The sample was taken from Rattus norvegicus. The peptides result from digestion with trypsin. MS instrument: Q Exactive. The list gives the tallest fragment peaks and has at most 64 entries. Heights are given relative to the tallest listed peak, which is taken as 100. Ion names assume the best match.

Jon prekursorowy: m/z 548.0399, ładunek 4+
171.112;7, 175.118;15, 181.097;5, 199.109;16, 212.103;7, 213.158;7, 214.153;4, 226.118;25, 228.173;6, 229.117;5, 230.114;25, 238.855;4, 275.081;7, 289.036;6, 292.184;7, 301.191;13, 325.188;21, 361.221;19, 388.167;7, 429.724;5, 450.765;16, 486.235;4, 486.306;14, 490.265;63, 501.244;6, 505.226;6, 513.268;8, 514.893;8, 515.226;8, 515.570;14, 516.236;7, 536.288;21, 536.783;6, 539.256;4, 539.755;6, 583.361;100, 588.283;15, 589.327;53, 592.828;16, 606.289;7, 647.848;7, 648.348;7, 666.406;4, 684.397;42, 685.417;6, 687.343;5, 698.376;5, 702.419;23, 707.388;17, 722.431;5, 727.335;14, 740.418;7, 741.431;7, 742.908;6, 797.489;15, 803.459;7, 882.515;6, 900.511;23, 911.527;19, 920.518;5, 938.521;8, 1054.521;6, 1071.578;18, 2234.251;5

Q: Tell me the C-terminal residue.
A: K = lysine.

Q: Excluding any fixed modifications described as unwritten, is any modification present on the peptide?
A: Reportable modification: yes; carbamidomethylation on C11.

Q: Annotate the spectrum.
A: y3 +GPK (301.191); y5 +GK (486.306); y6 +P (583.361); y6^2+ (292.184); y7 +T (684.397); y8 +I (797.489); y9 +N (911.527); y10 +C[Carbamidomethyl] (1071.578); y10^2+ (536.288); y11^2+ +I (592.828); y13^2+ +TQ (707.388); y14^2+ +A (742.908); b5 (606.289); y7-18 (666.406); y10-17 (1054.521); y12-18^2+ (647.848); y12-17^2+ (648.348); y13-18^2+ (698.376); b4-18 (501.244); b5-18 (588.283); b6-18 (687.343); internal VA (171.112); internal TP-18 (181.097); internal TP (199.109); internal TQ-18 (212.103); internal TQ (230.114); internal C[Carbamidomethyl]N (275.081); internal IC[Carbamidomethyl]N (388.167)

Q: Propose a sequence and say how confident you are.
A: ENKFSVATQIC[Carbamidomethyl]NITPGKGPK, probability 99%

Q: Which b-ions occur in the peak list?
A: b5.

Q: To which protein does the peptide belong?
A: T-kininogen 1 (Map1, P01048), residues 115 to 134; the same sequence is also encoded elsewhere (other genes: 4).